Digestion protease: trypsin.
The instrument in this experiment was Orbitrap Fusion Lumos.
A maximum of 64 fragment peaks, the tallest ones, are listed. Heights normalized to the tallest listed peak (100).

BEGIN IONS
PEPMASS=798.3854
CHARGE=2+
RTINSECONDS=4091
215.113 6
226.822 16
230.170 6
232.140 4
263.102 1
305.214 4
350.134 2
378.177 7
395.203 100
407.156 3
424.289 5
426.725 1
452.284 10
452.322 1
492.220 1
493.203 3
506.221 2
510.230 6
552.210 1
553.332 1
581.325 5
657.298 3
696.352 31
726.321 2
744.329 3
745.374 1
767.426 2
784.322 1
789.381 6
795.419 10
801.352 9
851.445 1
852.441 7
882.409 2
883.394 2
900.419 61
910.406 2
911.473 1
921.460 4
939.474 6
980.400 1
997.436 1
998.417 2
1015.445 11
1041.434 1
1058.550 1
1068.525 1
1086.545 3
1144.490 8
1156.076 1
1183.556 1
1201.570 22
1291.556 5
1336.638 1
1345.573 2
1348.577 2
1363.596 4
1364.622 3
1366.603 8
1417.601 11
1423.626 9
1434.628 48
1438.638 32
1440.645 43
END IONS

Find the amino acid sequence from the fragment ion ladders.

With m/z 798.3854 and charge 2+, the precursor has a neutral mass of 1594.756 Da.

From the C-terminus, the y series, with water plus one proton (19.018) as its origin:
y2 232.140: +213.122 = a gap that may be G + R, or N + V (this step gives no order)
y3 395.203: +163.063 = Y
y4 510.230: +115.027 = D
y5 657.298: +147.068 = F
y6 744.329: +87.031 = S
y7 801.352: +57.023 = G
y8 900.419: +99.067 = V
y9 1015.445: +115.026 = D
y10 1144.490: +129.045 = possibly E
From: last y ion; to: whole peptide (MH+); difference: 451.27 = F with the terminal +304.21

The b ions, taken from the N-terminus, build up from a proton (1.007):
b1 452.284: +451.277 = F with the terminal +304.21
b2 581.325: +129.041 = possibly E
b3 696.352: +115.027 = D
b4 795.419: +99.067 = V
b5 852.441: +57.022 = G
b6 939.474: +87.033 = S
b7 1086.545: +147.071 = F
b8 1201.570: +115.025 = D
b9 1364.622: +163.052 = Y
From the last b ion to the whole peptide (MH+ - H2O): 213.13 = a gap that may be G + R, or N + V (this step gives no order)

Result: (+304.21)-F<gap 129.041>DVGSFDY<gap 213.122>, incomplete where a mass is shown.

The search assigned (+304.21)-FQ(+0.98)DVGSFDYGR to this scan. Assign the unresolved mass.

Q(+0.98) accounts for the 129.041 gap (calc. 129.043).
GR accounts for the 213.122 gap (calc. 213.123).
Its calculated mass is 1594.759 Da, and the precursor gives 1594.756.

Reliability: 99%
Annotation: 232.140 [y(2)+], 395.203 [y(3)+], 510.230 [y(4)+], 657.298 [y(5)+], 744.329 [y(6)+], 801.352 [y(7)+], 900.419 [y(8)+], 1015.445 [y(9)+], 1144.490 [y(10)+], 452.284 [b(1)+], 581.325 [b(2)+], 696.352 [b(3)+], 795.419 [b(4)+], 852.441 [b(5)+], 939.474 [b(6)+], 1086.545 [b(7)+], 1201.570 [b(8)+], 1364.622 [b(9)+], 215.113 [y(2)-NH3+], 378.177 [y(3)-NH3+], 492.220 [y(4)-H2O+], 493.203 [y(4)-NH3+], 726.321 [y(6)-H2O+], 784.322 [y(7)-NH3+], 882.409 [y(8)-H2O+], 883.394 [y(8)-NH3+], 997.436 [y(9)-H2O+], 998.417 [y(9)-NH3+], 921.460 [b(6)-H2O+], 1068.525 [b(7)-H2O+], 1183.556 [b(8)-H2O+], 424.289 [a(1)+], 553.332 [a(2)+], 767.426 [a(4)+], 911.473 [a(6)+], 1058.550 [a(7)+], 1336.638 [a(9)+], 789.381 [parent-H2O++], 263.102 [internal FD], 350.134 [internal SFD], 407.156 [internal GSFD], 305.214 [tag ion]